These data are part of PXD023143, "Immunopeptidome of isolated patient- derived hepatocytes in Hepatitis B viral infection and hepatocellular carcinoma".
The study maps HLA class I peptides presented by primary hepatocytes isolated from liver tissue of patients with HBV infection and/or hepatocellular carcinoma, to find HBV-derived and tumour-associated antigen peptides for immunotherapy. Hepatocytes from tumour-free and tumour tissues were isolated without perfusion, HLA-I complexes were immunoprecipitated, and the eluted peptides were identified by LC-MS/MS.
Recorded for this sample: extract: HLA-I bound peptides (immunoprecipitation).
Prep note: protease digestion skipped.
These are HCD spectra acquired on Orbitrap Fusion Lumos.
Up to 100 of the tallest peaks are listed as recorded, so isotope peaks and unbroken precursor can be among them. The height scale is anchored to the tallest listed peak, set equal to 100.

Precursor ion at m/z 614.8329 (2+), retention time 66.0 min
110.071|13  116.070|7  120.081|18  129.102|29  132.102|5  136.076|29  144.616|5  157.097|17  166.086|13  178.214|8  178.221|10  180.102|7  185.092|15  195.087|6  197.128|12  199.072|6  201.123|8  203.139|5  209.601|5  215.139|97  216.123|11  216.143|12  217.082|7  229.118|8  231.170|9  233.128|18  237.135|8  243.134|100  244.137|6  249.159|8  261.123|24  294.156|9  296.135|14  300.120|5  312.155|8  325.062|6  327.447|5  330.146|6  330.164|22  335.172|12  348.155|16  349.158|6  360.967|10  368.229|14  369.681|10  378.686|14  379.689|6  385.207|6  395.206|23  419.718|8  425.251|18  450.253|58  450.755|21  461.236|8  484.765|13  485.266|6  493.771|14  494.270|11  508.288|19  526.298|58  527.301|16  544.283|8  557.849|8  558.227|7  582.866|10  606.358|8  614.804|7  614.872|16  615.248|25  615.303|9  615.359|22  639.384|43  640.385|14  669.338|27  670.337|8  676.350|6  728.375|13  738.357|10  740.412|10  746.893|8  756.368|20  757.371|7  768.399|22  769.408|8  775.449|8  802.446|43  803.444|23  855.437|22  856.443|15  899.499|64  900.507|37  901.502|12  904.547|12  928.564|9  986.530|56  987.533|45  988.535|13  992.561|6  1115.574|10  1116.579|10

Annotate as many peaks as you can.
y1 +L (132.102), y2 +V (231.170), y3 +H (368.229), y4 +G (425.251), y5 +T (526.298), y6 +I (639.384), y7 +Y (802.446), y8 +P (899.499), y8 2+ (450.253), y9 +S (986.530), y9 2+ (493.771), y10 +E (1115.574), b2 +LE (243.134), b3 +S (330.164), y5-H2O (508.288), y9-H2O 2+ (484.765), b3-H2O (312.155), a2 (215.139), int SP-CO (157.097), int SP (185.092), int GH (195.087), int ES-H2O (199.072), int ES (217.082), int PY-CO (233.128), int HV (237.135), int PY (261.123), int GHV (294.156), int TGH (296.135), int SPY-H2O (330.146), int SPY (348.155), int TGHV (395.206), int SPYI (461.236), int PYITGH (669.338), Imm-H (110.071), Imm-Y (136.076), a2 isotope (216.143), b2 isotope (244.137), int SPY isotope (349.158), y8 2+ isotope (450.755), y9-H2O 2+ isotope (485.266), y9 2+ isotope (494.270), y5 isotope (527.301), y6 isotope (640.385), int PYITGH isotope (670.337), y7 isotope (803.444), y8 isotope (900.507), y9 isotope (987.533), y9 2nd isotope (988.535), y10 isotope (1116.579)

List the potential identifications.
LESPYITGHVL
How sure: 99%

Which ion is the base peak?
m/z 243.134 corresponds to b2, i.e. the first 2 residues (LE), charge 1+.

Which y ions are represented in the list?
y1, y2, y3, y4, y5, y6, y7, y8, y9 and y10.

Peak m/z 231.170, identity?
The m/z 231.170 peak is y2, meaning the last 2 residues (VL), charge 1+.